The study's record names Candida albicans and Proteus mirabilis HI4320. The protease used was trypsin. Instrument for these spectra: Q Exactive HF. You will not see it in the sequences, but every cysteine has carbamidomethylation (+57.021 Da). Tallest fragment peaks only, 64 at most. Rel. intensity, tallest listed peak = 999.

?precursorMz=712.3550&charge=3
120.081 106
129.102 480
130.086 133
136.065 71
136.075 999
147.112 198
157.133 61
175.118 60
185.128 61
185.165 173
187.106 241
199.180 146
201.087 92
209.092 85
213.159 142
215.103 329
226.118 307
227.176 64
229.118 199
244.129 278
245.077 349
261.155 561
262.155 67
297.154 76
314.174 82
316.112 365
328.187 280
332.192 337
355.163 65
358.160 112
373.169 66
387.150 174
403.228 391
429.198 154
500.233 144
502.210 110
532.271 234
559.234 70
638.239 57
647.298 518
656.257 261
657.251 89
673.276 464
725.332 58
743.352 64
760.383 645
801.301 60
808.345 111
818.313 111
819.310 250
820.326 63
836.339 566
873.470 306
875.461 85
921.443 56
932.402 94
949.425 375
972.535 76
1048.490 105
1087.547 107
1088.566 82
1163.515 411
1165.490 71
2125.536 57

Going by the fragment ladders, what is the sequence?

Since the precursor at m/z 712.3550 has charge 3+, its neutral mass is 2134.043 Da.

The y ladder begins at 19.018 (water plus a proton) and is read from the C-terminus:
y1 147.112: +128.094 = K
y2 261.155: +114.043 = N
y3 332.192: +71.037 = A
y4 403.228: +71.036 = A
y5 532.271: +129.043 = E
y6 647.298: +115.027 = D
y7 760.383: +113.085 = L/I
y8 873.470: +113.087 = L/I
y9 972.535: +99.065 = V
y10 1087.547: +115.012 = D
Subtract the last y ion from the whole peptide (MH+): 1047.50 = a stretch of undetermined residues

The b-ion series, read from the N-terminus, with a start of 1.007 (one proton):
b2 244.129: +243.122 = maybe D + K, or R + S; order not shown
b3 373.169: +129.040 = E
b4 502.210: +129.041 = E
b5 559.234: +57.024 = G
b6 673.276: +114.042 = N
b7 836.339: +163.063 = Y
b8 949.425: +113.086 = L/I
b9 1048.490: +99.065 = V
b10 1163.515: +115.025 = D

Putting the steps together: <gap 243.122>EEGNYLVDVLLDEAANK. This is not a full sequence. Any L could be I.

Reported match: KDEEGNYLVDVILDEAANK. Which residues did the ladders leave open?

KD accounts for the 243.122 gap (calc. 243.122).
The whole peptide comes to 2134.043 Da, against 2134.043 measured.

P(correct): 0.99
Ion assignments: {"129.102": "y1-H2O", "130.086": "y1-NH3", "136.075": "imm(Y)", "147.112": "y1", "185.165": "internal LV-CO", "187.106": "internal VD-CO", "199.180": "internal IL-CO", "201.087": "internal EA", "213.159": "internal LV", "215.103": "internal VD", "226.118": "b2-H2O", "227.176": "internal IL", "229.118": "internal LD", "244.129": "b2", "245.077": "internal DE", "261.155": "y2", "316.112": "internal EEG", "328.187": "internal LVD", "332.192": "y3", "355.163": "b3-H2O", "358.160": "internal LDE", "373.169": "b3", "387.150": "internal DEAA", "403.228": "y4", "429.198": "internal LDEA", "502.210": "b4", "532.271": "y5", "559.234": "b5", "647.298": "y6", "656.257": "b6-NH3", "673.276": "b6", "743.352": "y7-NH3", "760.383": "y7", "808.345": "a7", "819.310": "b7-NH3", "836.339": "b7", "873.470": "y8", "932.402": "b8-NH3", "949.425": "b8", "972.535": "y9", "1048.490": "b9", "1087.547": "y10", "1163.515": "b10"}